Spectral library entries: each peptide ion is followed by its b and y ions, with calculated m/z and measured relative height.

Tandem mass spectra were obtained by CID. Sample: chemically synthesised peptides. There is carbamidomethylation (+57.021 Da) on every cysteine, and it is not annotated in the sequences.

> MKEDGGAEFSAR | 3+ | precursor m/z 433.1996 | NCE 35
* 167.098 : 57 <y3(2+)>
* 175.119 : 1198 <y1>
* 195.096 : 189 <b3(2+)>
* 240.632 : 2437 <y4(2+)>
* 246.156 : 1423 <y2>
* 260.143 : 521 <b2>
* 281.121 : 288 <b5(2+)>
* 305.153 : 1382 <y5(2+)>
* 309.631 : 106 <b6(2+)>
* 333.188 : 5396 <y3>
* 340.672 : 2184 <y6(2+)>
* 345.150 : 2166 <b7(2+)>
* 389.185 : 840 <b3>
* 409.671 : 10000 <b8(2+)>
* 455.207 : 61 <y9(2+)>
* 480.257 : 9644 <y4>
* 483.205 : 3127 <b9(2+)>
* 504.212 : 471 <b4>
* 519.728 : 528 <y10(2+)>
* 526.721 : 544 <b10(2+)>
* 561.234 : 1458 <b5>
* 562.240 : 610 <b11(2+)>
* 583.775 : 1908 <y11(2+)>
* 609.299 : 4561 <y5>
* 618.255 : 812 <b6>
* 680.336 : 258 <y6>
* 689.292 : 2207 <b7>
* 737.358 : 196 <y7>
* 794.379 : 153 <y8>
* 818.335 : 1316 <b8>
* 965.403 : 42 <b9>

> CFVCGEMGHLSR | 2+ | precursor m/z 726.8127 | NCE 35
* 262.151 : 3220 <y2>
* 308.106 : 5293 <b2>
* 375.235 : 3208 <y3>
* 407.175 : 8242 <b3>
* 415.203 : 266 <y7(2+)>
* 512.294 : 3223 <y4>
* 523.729 : 1332 <y9(2+)>
* 567.205 : 1692 <b4>
* 569.315 : 7905 <y5>
* 573.263 : 5088 <y10(2+)>
* 596.241 : 1092 <b10(2+)>
* 624.227 : 731 <b5>
* 646.797 : 1100 <y11(2+)>
* 700.356 : 8823 <y6>
* 753.269 : 1335 <b6>
* 829.398 : 1499 <y7>
* 884.310 : 1769 <b7>
* 886.420 : 8999 <y8>
* 941.331 : 1262 <b8>
* 1046.451 : 10000 <y9>
* 1078.390 : 2006 <b9>
* 1145.519 : 2996 <y10>
* 1191.474 : 1006 <b10>
* 1278.506 : 374 <b11>
* 1292.587 : 57 <y11>

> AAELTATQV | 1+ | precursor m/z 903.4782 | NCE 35
* 272.124 : 86 <b3>
* 347.193 : 217 <y3>
* 385.208 : 345 <b4>
* 418.230 : 195 <y4>
* 486.256 : 1214 <b5>
* 519.277 : 1088 <y5>
* 557.293 : 3521 <b6>
* 632.361 : 610 <y6>
* 658.341 : 4766 <b7>
* 761.404 : 568 <y7>
* 786.399 : 10000 <b8>
* 832.441 : 37 <y8>

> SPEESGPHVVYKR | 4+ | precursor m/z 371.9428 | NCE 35
* 152.111 : 9 <y2(2+)>
* 175.119 : 290 <y1>
* 185.092 : 887 <b2>
* 189.120 : 18 <y4(3+)>
* 222.143 : 5 <y5(3+)>
* 233.642 : 91 <y3(2+)>
* 283.176 : 55 <y4(2+)>
* 300.180 : 627 <y7(3+)>
* 303.214 : 250 <y2>
* 314.135 : 223 <b3>
* 319.187 : 611 <y8(3+)>
* 332.711 : 240 <y5(2+)>
* 348.198 : 5225 <y9(3+)>
* 391.212 : 144 <y10(3+)>
* 401.240 : 403 <y6(2+)>
* 411.175 : 86 <b8(2+)>
* 434.226 : 648 <y11(3+)>
* 443.177 : 800 <b4>
* 449.767 : 1263 <y7(2+)>
* 466.577 : 10000 <y12(3+)>
* 478.277 : 762 <y8(2+)>
* 510.243 : 132 <b10(2+)>
* 521.793 : 1370 <y9(2+)>
* 530.209 : 111 <b5>
* 565.346 : 166 <y4>
* 586.315 : 486 <y10(2+)>
* 587.231 : 113 <b6>
* 591.775 : 36 <b11(2+)>
* 650.836 : 217 <y11(2+)>
* 664.414 : 61 <y5>
* 684.284 : 4 <b7>
* 699.362 : 11 <y12(2+)>
* 821.342 : 5 <b8>
* 1019.479 : 3 <b10>

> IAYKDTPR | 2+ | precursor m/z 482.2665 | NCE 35
* 175.119 : 418 <y1>
* 185.128 : 1138 <b2>
* 272.172 : 757 <y2>
* 296.160 : 17 <b5(2+)>
* 308.674 : 471 <y5(2+)>
* 348.192 : 667 <b3>
* 373.219 : 5630 <y3>
* 390.206 : 10000 <y6(2+)>
* 395.211 : 73 <b7(2+)>
* 425.725 : 5825 <y7(2+)>
* 476.287 : 739 <b4>
* 488.246 : 3262 <y4>
* 591.314 : 3218 <b5>
* 616.341 : 3645 <y5>
* 692.361 : 357 <b6>
* 779.405 : 3884 <y6>
* 789.414 : 129 <b7>
* 850.442 : 567 <y7>

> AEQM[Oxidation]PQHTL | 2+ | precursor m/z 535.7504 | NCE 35
* 201.087 : 1224 <b2>
* 233.150 : 468 <y2>
* 298.164 : 326 <y5(2+)>
* 329.146 : 1089 <b3>
* 370.208 : 1813 <y3>
* 435.711 : 6968 <y7(2+)>
* 470.203 : 2335 <b8(2+)>
* 476.181 : 7202 <b4>
* 498.267 : 297 <y4>
* 500.232 : 904 <y8(2+)>
* 573.234 : 81 <b5>
* 595.320 : 10000 <y5>
* 701.292 : 1066 <b6>
* 742.355 : 2573 <y6>
* 838.351 : 706 <b7>
* 870.414 : 1294 <y7>
* 939.399 : 27 <b8>

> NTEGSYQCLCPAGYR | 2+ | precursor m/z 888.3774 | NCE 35
* 338.182 : 470 <y2>
* 345.140 : 233 <b3>
* 395.204 : 1042 <y3>
* 402.162 : 276 <b4>
* 466.241 : 443 <y4>
* 489.194 : 561 <b5>
* 498.723 : 453 <y8(2+)>
* 562.752 : 419 <y9(2+)>
* 563.294 : 10000 <y5>
* 644.284 : 623 <y10(2+)>
* 652.257 : 855 <b6>
* 687.800 : 296 <y11(2+)>
* 716.311 : 983 <y12(2+)>
* 723.324 : 6494 <y6>
* 780.832 : 2568 <y13(2+)>
* 831.356 : 1102 <y14(2+)>
* 836.408 : 1431 <y7>
* 940.346 : 346 <b8>
* 996.439 : 3464 <y8>
* 1053.431 : 1140 <b9>
* 1124.498 : 2771 <y9>
* 1213.461 : 3162 <b10>
* 1287.561 : 1520 <y10>
* 1310.514 : 305 <b11>
* 1374.593 : 710 <y11>
* 1381.551 : 1201 <b12>
* 1431.614 : 1862 <y12>
* 1438.573 : 275 <b13>
* 1560.657 : 269 <y13>
* 1601.636 : 667 <b14>

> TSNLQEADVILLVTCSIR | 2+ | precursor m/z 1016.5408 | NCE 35
* 288.203 : 47 <y2>
* 303.130 : 51 <b3>
* 375.235 : 494 <y3>
* 416.214 : 300 <b4>
* 535.266 : 2244 <y4>
* 544.273 : 325 <b5>
* 587.355 : 51 <y10(2+)>
* 636.313 : 10000 <y5>
* 673.315 : 484 <b6>
* 680.387 : 23 <y12(2+)>
* 735.382 : 8311 <y6>
* 744.352 : 358 <b7>
* 848.466 : 6445 <y7>
* 859.379 : 767 <b8>
* 865.479 : 184 <y15(2+)>
* 922.501 : 298 <y16(2+)>
* 958.448 : 2203 <b9>
* 961.550 : 7148 <y8>
* 1071.532 : 2076 <b10>
* 1074.634 : 5894 <y9>
* 1173.702 : 1526 <y10>
* 1184.616 : 2389 <b11>
* 1288.729 : 2299 <y11>
* 1297.700 : 3022 <b12>
* 1359.766 : 2310 <y12>
* 1396.768 : 3533 <b13>
* 1488.809 : 1743 <y13>
* 1497.816 : 881 <b14>
* 1616.868 : 1003 <y14>
* 1657.847 : 176 <b15>
* 1729.952 : 139 <y15>
* 1744.879 : 90 <b16>
* 1843.995 : 13 <y16>
* 1857.963 : 82 <b17>